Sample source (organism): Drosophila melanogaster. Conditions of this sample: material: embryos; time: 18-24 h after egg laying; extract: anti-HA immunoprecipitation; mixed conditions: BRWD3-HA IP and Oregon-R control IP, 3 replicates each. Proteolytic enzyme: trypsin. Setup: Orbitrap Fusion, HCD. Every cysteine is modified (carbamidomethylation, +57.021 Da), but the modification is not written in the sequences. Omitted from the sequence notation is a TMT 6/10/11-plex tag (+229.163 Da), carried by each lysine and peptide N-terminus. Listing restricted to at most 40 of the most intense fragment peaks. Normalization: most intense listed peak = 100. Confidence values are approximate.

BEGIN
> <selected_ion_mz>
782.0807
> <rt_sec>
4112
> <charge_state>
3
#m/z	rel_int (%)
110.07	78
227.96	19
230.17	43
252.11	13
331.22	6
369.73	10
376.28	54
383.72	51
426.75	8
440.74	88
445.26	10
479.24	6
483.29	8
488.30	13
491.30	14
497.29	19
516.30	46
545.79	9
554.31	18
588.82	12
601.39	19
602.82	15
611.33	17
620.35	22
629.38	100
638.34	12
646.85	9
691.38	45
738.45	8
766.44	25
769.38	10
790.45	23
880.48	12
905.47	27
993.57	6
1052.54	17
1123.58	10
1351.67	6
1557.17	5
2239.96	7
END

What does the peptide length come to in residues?
Peptide length = 17 residues.

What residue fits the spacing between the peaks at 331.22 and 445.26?
The step is 114.04; asparagine (N) has residue mass 114.04 and matches it.

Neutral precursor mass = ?
With 1.00728 as the proton mass, (m/z − 1.00728) × 3 = 2343.220 Da.

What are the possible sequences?
TNAIHNLNNAFDVAEDK (confidence 0.99)

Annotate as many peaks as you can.
629.38 -> b4, 440.74 -> b6++, 110.07 -> immonium H, 376.28 -> y1, 383.72 -> b5++, 516.30 -> b3, 691.38 -> y4, 230.17 -> cleaved tag, 905.47 -> y6, 766.44 -> b5, 790.45 -> y5, 620.35 -> y3, 601.39 -> a4, 497.29 -> b7++, 554.31 -> b8++, 1052.54 -> y7, 611.33 -> b9++, 602.82 -> b9-NH3++, 491.30 -> y2, 488.30 -> a3, 252.11 -> int(HN), 638.34 -> b10-NH3++, 880.48 -> b6, 445.26 -> b2, 1123.58 -> y8, 769.38 -> b12-NH3++, 545.79 -> b8-NH3++, 646.85 -> b10++, 738.45 -> a5, 993.57 -> b7, 479.24 -> int(HNLN), 1351.67 -> y10, 331.22 -> b1

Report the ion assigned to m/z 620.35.
The peak at m/z 620.35 is the ion y3, which here means the last 3 residues (EDK), charge 1+.